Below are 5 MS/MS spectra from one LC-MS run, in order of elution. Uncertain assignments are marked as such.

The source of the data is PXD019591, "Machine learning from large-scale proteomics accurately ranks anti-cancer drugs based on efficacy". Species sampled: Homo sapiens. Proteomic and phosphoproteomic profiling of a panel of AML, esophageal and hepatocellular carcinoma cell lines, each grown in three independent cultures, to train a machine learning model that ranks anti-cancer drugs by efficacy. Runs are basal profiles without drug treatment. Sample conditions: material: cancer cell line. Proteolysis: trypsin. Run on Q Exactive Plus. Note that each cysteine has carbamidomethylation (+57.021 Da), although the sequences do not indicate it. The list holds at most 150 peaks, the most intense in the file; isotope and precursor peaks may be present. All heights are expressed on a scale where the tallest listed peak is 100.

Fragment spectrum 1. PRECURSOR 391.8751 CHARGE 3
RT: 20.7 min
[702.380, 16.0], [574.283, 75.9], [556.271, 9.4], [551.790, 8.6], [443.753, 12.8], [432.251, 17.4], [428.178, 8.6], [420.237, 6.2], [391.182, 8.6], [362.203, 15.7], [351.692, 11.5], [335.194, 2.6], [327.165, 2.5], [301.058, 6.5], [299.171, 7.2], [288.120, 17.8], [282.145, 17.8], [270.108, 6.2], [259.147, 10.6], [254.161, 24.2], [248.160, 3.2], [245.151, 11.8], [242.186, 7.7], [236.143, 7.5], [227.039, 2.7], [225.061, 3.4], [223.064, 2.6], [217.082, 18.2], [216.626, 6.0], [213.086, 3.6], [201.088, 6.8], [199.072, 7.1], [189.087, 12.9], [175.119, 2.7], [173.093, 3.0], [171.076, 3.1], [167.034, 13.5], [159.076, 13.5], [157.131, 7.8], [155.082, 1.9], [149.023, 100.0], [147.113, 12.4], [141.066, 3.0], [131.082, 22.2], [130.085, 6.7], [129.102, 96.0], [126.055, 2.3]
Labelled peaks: -
Peptide: unidentified

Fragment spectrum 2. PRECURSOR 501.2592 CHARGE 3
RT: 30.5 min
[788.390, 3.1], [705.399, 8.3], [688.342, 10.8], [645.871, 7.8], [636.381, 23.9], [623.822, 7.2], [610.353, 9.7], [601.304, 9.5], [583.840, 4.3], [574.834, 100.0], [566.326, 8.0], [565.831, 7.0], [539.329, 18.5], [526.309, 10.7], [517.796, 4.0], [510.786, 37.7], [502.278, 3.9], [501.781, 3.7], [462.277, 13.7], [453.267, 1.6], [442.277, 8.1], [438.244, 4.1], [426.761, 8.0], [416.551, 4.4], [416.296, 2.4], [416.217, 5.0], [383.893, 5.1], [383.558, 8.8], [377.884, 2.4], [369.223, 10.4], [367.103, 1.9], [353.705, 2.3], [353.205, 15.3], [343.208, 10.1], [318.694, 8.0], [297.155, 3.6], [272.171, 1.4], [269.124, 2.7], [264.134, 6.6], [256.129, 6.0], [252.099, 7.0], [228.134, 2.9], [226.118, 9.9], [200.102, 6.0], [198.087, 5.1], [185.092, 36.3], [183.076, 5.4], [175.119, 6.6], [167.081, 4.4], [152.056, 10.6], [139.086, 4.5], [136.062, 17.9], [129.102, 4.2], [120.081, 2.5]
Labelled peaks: 416.296 -> y3 +LRK, 623.822 -> y11^2, 416.217 -> y11^3, 185.092 -> b2 +(ac)-AA, 256.129 -> b3 +A, 129.102 -> y1-H2O, 426.761 -> y8-H3PO4^2, 462.277 -> y9-H3PO4^2, 526.309 -> y10-H3PO4^2, 574.834 -> y11-H3PO4^2, 610.353 -> y12-H3PO4^2, 645.871 -> y13-H3PO4^2, 167.081 -> b2-H2O, 688.342 -> b8-H2O, 228.134 -> a3, 200.102 -> QA internal, 226.118 -> PQ internal, 297.155 -> APQ internal, 416.551 -> y11^3 isotope
Peptide: (ac)-AAAPQAPGRGS(ph)LRK
Estimated confidence: probable
Error: -0.3 ppm
Protein's organism: Homo sapiens
Order not fixed by the main ion series: A1-A2, P4-S11, L12-K14

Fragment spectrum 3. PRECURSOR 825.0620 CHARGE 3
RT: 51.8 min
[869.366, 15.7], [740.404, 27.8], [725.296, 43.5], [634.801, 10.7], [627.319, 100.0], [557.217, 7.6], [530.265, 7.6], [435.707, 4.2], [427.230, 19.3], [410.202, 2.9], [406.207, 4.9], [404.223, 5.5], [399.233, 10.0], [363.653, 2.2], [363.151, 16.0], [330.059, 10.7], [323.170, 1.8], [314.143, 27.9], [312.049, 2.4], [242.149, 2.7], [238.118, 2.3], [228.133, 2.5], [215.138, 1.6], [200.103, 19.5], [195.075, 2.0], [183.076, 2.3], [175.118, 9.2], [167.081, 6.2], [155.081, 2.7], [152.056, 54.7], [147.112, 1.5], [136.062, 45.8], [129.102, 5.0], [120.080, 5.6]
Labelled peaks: 175.118 -> y1 +R, 404.223 -> y3 +QT, 725.296 -> y6 +PGS(ph), 363.151 -> y6^2, 200.103 -> b2 +AQ, 314.143 -> b3 +N, 427.230 -> b4 +L, 530.265 -> y5-H3PO4, 627.319 -> y6-H3PO4, 740.404 -> y7-H3PO4, 183.076 -> b2-NH3, 410.202 -> b4-NH3, 399.233 -> a4, 155.081 -> PG internal, 228.133 -> NL internal, 242.149 -> LQ internal, 557.217 -> PENTD internal, 363.653 -> y6^2 isotope
Peptide: AQNLPQSPENTDLQVIPGS(ph)QTR
Estimated confidence: probable
Error: -0.2 ppm
Protein's organism: Homo sapiens
Order not fixed by the main ion series: A1-Q2, P5-I16, P17-S19, Q20-T21

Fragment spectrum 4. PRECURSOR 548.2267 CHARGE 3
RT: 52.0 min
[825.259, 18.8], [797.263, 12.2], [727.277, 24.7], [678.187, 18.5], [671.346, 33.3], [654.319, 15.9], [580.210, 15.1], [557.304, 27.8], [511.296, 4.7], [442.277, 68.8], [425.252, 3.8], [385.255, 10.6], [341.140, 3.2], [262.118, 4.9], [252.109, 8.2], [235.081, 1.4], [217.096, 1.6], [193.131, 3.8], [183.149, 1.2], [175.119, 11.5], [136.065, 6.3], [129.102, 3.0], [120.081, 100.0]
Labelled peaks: -
Peptide: unidentified

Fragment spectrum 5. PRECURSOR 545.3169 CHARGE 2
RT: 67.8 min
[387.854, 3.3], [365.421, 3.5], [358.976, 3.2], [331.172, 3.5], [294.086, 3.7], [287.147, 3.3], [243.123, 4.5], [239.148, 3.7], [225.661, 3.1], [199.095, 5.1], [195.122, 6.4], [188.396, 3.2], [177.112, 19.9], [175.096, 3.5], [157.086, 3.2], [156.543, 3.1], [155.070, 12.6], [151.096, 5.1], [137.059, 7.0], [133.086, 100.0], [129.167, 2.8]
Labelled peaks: -
Peptide: no peptide assigned